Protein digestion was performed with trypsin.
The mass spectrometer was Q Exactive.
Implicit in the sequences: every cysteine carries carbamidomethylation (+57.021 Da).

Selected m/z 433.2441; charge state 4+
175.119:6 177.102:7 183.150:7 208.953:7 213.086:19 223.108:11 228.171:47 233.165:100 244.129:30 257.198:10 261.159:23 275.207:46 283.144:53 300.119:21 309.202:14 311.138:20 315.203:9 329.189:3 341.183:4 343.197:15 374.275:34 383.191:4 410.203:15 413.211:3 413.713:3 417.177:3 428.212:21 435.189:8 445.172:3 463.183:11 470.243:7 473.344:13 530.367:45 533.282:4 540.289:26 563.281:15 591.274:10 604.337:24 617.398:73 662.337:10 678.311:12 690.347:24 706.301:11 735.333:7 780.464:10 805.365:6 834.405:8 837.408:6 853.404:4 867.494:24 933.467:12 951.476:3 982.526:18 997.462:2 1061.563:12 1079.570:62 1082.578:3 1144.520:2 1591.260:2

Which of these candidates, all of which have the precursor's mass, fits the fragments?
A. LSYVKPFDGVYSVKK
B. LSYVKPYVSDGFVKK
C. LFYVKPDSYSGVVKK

C, namely LFYVKPDSYSGVVKK.

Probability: 0.99
Explained peaks:
a2 233.165
y6 617.398
y10 1079.570
int(FY-CO) 283.144
int(VK) 228.171
y2 275.207
y5 530.367
y3 374.275
int(SGV) 244.129
y10^2+ 540.289
y8 867.494
y11^2+ 604.337
b2 261.159
int(PDS) 300.119
int(KPDS) 428.212
int(FY) 311.138
int(PD) 213.086
y9 982.526
int(SGVV) 343.197
y6^2+ 309.202
y4 473.344
y10-H2O 1061.563
b8-NH3 933.467
int(PDSY) 463.183
y2-H2O 257.198
y7 780.464
int(KPD) 341.183